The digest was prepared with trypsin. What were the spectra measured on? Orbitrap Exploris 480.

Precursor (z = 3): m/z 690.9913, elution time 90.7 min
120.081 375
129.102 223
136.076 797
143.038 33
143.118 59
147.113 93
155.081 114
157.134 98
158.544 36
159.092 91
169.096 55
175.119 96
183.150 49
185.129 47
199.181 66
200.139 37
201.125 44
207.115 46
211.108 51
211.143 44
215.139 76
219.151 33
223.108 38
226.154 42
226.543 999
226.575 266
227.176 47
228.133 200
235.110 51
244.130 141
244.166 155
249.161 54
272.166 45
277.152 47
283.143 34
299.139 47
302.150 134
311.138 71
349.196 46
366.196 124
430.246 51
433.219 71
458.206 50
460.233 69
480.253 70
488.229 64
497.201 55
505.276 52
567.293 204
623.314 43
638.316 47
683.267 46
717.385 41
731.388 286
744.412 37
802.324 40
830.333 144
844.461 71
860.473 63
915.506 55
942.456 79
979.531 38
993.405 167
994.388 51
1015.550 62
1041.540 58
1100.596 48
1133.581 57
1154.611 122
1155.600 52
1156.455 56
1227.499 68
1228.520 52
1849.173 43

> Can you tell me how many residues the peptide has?
17 residues in total.

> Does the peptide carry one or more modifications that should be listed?
No, none.

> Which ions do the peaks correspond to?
{"y1 +K": 147.113, "y2 +P": 244.166, "y3 +W": 430.246, "y6 +PGF": 731.388, "y6++": 366.196, "y7 +L": 844.461, "y8 +A": 915.506, "b4": 497.201, "b6 +GE": 683.267, "b7 +F": 830.333, "b8 +Y": 993.405, "b9 +Y": 1156.455, "b10 +A": 1227.499, "y1-H2O": 129.102, "y2-H2O": 226.154, "y3-NH3++": 207.115, "int. PGF": 302.150, "int. PGFW": 488.229, "imm F": 120.081, "imm Y": 136.076, "imm W": 159.092}

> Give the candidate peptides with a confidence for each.
ETHEGEFYYALPGFWPK
How sure: 0.99

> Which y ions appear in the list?
y1, y2, y3, y6, y7 and y8.

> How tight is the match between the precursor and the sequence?
-0.1 ppm, based on a calculated m/z of 690.9914.

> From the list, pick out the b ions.
b4, b6, b7, b8, b9 and b10.